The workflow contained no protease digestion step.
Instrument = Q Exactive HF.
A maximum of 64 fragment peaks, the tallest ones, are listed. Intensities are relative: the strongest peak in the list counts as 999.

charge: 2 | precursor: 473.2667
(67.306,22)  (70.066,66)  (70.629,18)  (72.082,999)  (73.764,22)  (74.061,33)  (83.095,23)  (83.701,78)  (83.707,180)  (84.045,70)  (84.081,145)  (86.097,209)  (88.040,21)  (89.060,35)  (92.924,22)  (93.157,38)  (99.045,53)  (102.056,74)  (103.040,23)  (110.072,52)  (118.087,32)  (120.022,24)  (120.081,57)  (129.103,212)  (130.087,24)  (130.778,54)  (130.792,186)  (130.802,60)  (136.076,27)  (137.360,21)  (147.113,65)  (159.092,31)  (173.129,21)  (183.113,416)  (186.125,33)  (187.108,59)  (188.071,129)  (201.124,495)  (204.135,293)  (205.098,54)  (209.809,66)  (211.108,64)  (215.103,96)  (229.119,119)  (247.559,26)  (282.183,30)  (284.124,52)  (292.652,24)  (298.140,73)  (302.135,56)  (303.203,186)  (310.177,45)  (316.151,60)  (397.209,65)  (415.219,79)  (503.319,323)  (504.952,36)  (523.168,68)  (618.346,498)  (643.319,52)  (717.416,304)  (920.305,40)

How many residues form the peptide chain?
9 residues.

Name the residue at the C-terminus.
Lysine, symbol K.

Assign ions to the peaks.
V immonium = 72.08, E-H2O immonium = 84.05, K-NH3 immonium = 84.08, L/I immonium = 86.10, D immonium = 88.04, a1+ = 102.06, y1-H2O+ = 129.10, y1-NH3+ = 130.09, y1+ = 147.11, y2-H2O+ = 186.13, y2-NH3+ = 187.11, a2+ = 201.12, y2+ = 204.14, b2-H2O+ = 211.11, internal VD = 215.10, b2+ = 229.12, internal VDS-H2O = 284.12, internal DSL-H2O = 298.14, internal VDS = 302.14, y3+ = 303.20, b3-H2O+ = 310.18, internal DSL = 316.15, internal VDSL = 415.22, y5+ = 503.32, y6+ = 618.35, y7+ = 717.42

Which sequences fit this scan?
EVVDSLVGK, probability 99%